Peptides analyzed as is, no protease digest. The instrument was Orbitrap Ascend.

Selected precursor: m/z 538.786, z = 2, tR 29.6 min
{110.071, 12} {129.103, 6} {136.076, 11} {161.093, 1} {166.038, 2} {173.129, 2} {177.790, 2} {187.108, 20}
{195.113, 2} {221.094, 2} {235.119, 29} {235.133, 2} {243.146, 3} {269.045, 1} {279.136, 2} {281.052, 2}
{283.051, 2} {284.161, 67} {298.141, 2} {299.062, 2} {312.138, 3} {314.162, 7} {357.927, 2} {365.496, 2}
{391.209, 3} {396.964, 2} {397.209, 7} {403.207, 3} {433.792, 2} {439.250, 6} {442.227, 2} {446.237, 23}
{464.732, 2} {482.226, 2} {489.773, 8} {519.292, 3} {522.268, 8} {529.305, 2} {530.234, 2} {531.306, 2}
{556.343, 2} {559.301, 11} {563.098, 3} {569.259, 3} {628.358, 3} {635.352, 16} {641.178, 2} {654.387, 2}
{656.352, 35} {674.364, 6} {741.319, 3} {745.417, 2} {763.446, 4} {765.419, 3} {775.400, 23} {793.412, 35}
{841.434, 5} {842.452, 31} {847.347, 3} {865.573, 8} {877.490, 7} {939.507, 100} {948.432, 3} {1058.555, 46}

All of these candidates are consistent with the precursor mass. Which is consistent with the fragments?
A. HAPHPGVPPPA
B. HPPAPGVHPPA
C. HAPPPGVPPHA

Candidate B.

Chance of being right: 0.99
Interpreted peaks:
| m/z | ion |
|---|---|
| 110.071 | H immonium |
| 187.108 | y2 |
| 195.113 | internal-PP |
| 235.119 | b2 |
| 284.161 | y3 |
| 314.162 | b3-H2O |
| 391.209 | internal-PGVH |
| 397.209 | b8++ |
| 403.207 | b4 |
| 519.292 | internal-PPAPGV |
| 559.301 | internal-PAPGVH |
| 628.358 | a7 |
| 656.352 | b7 |
| 674.364 | y7 |
| 765.419 | a8 |
| 775.400 | b8-H2O |
| 793.412 | b8 |
| 842.452 | y9 |
| 939.507 | y10 |
Likely interfering peptide: VTNKISRPY/2 at m/z 539.31, with y2 279.136, y4 522.268, b5 556.343, y5 635.352, y6 763.446, y7 877.490